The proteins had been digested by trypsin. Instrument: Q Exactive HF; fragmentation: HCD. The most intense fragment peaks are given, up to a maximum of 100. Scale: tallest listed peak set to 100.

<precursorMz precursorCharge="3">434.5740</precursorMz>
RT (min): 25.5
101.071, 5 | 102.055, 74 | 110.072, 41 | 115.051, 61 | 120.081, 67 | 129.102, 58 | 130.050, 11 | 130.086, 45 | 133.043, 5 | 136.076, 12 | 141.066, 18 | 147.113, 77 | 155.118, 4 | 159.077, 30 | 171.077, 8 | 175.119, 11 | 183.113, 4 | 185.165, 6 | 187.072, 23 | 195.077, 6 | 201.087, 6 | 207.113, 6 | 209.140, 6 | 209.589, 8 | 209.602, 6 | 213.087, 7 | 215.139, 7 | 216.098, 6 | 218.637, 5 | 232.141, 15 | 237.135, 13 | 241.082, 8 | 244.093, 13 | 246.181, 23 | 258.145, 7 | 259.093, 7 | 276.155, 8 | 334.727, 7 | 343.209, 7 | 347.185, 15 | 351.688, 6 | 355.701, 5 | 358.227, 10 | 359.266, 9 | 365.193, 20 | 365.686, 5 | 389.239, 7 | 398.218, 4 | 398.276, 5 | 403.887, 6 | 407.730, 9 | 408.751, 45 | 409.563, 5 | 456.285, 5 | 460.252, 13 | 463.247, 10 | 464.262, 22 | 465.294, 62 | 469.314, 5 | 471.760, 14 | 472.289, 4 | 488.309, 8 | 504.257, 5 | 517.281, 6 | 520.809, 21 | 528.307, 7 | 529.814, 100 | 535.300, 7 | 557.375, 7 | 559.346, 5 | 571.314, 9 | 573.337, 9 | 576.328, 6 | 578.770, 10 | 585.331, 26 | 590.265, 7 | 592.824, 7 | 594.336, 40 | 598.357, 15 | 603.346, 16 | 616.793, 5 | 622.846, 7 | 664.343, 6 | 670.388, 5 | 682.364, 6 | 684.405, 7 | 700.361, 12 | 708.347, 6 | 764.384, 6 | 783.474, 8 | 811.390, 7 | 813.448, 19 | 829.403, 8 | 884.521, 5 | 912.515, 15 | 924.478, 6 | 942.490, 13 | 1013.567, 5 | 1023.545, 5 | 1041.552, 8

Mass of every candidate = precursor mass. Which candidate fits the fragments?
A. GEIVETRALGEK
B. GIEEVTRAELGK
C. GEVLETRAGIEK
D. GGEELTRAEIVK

D.

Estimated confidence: confident, 99%
Fragment annotation:
| m/z | ion |
|---|---|
| 529.814 | y(9)^2 |
| 147.113 | y(1) |
| 102.055 | immonium E |
| 465.294 | y(8)^2 |
| 115.051 | b(2) |
| 129.102 | y(1)-18 |
| 130.086 | y(1)-17 |
| 408.751 | y(7)^2 |
| 594.336 | y(10)^2 |
| 585.331 | y(10)-18^2 |
| 246.181 | y(2) |
| 520.809 | y(9)-18^2 |
| 244.093 | b(3) |
| 358.227 | y(6)^2 |
| 359.266 | y(3) |
| 488.309 | y(4) |
| 622.846 | y(11)^2 |
| 216.098 | a(3) |
| 559.346 | y(5) |
| 456.285 | y(8)-18^2 |